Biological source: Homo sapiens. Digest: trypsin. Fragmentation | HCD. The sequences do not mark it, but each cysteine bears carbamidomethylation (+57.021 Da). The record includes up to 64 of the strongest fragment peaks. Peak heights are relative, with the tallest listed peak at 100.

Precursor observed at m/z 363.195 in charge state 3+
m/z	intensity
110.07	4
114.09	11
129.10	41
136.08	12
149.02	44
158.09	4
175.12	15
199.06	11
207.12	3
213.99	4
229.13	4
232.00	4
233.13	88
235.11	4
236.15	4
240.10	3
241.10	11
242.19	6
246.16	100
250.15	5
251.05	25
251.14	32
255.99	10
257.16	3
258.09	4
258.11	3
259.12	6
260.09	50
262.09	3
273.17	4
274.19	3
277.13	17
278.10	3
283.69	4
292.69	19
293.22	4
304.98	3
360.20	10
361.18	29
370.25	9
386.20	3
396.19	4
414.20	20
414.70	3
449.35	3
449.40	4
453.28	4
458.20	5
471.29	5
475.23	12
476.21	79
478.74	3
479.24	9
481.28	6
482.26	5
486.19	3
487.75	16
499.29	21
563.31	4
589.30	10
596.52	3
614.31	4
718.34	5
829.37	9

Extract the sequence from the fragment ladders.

Precursor at m/z 363.195 and 3+, hence neutral mass 1086.563 Da.

y series, read from the C-terminus, beginning at water plus a proton (19.018):
y1 175.12: +156.10 = R
y2 246.16: +71.04 = A
y3 361.18: +115.02 = a gap consistent with D
y4 476.21: +115.03 = D
y5 589.30: +113.09 = L/I
y6 718.34: +129.04 = E
End of the y ladder to MH+: 369.23 = residues not identified by this step

Stepping through the b ions from the N-terminus, beginning from a proton (1.007):
b2 242.19: +241.18 = possibly K + L/I
b3 370.25: +128.06 = Q
b4 499.29: +129.04 = E

Partial sequence: [241.18]QELD[115.02]AR. Leu and Ile weigh the same, so both are written L.

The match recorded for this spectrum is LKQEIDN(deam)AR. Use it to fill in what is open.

- LK: calculated 241.179, observed 241.18
- N(deam): calculated 115.027, observed 115.02
Whole peptide: calculated 1086.567 Da, measured 1086.563.

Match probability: 99%
Identified fragments: 246.16 (y2); 476.21 (y4); 361.18 (y3); 499.29 (b4); 487.75 (y8++); 175.12 (y1); 589.30 (y5); 370.25 (b3); 479.24 (y8-NH3++); 829.37 (y7-NH3); 242.19 (b2); 481.28 (b4-H2O); 718.34 (y6); 458.20 (y4-H2O); 471.29 (a4); 482.26 (b4-NH3); 250.15 (b4++); 229.13 (y2-NH3); 158.09 (y1-NH3); 386.20 (KQE internal); 478.74 (y8-H2O++); 414.70 (y7-H2O++)